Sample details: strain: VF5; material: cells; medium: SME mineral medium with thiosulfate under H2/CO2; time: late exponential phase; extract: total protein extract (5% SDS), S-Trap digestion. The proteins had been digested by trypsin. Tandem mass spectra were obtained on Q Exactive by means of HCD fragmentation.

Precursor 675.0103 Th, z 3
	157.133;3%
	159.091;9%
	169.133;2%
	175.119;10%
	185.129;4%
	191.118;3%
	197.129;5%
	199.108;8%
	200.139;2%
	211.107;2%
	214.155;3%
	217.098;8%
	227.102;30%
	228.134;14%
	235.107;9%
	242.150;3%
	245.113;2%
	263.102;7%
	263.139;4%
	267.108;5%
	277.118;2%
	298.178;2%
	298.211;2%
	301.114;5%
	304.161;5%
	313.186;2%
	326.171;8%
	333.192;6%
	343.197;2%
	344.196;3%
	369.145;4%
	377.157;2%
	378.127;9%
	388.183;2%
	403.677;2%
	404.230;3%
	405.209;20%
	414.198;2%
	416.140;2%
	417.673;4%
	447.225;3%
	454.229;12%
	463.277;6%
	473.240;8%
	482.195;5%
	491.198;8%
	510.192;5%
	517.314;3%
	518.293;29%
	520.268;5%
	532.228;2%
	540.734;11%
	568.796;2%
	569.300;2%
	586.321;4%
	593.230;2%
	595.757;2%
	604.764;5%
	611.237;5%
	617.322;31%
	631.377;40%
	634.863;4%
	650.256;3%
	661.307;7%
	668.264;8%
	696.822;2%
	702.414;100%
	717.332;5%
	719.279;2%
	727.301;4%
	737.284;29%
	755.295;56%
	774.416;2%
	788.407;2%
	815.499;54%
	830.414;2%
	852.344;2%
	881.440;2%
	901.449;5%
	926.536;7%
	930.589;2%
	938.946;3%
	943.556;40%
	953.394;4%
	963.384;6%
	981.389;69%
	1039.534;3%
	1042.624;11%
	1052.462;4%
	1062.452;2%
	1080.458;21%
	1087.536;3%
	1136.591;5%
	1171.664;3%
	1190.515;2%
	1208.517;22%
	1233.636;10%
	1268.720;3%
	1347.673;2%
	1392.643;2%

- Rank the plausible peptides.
  HEQDTGSPEVQIAILTER, probability 99%

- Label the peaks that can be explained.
  internal IA-CO at 157.133, y1 at 175.119, internal IA at 185.129, internal PE-CO at 199.108, internal VQ-CO at 200.139, internal QI-CO at 214.155, internal PE at 227.102, internal VQ at 228.134, internal QI at 242.150, b2 at 267.108, internal IAI at 298.211, y2 at 304.161, internal QIA at 313.186, internal PEV at 326.171, y6-NH3^2 at 343.197, b7-H2O^2 at 369.145, b3-H2O at 377.157, y3-NH3 at 388.183, y3 at 405.209, b8-H2O^2 at 417.673, internal PEVQ at 454.229, y8-H2O^2 at 463.277, b9-H2O^2 at 482.195, b9^2 at 491.198, b4 at 510.192, y4 at 518.293, b10^2 at 540.734, b5-H2O at 593.230, b11-H2O^2 at 595.757, b11^2 at 604.764, b5 at 611.237, y5 at 631.377, y11^2 at 634.863, b6-H2O at 650.256, b12^2 at 661.307, b6 at 668.264, b13^2 at 696.822, y6 at 702.414, a7 at 727.301, b7-H2O at 737.284, b7 at 755.295, y7 at 815.499, b8 at 852.344, y8-NH3 at 926.536, y8 at 943.556, a9 at 953.394, b9-H2O at 963.384, b9 at 981.389, y9 at 1042.624, a10 at 1052.462, b10-H2O at 1062.452, b10 at 1080.458, y10 at 1171.664, b11-H2O at 1190.515, b11 at 1208.517, y11 at 1268.720, b13 at 1392.643

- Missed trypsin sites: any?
  It has none.

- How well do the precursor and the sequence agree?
  The expected m/z is 675.0079, making the error +3.6 ppm.

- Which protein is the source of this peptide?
  Small ribosomal subunit protein uS15 (rpsO, O66594), residues 18 to 35.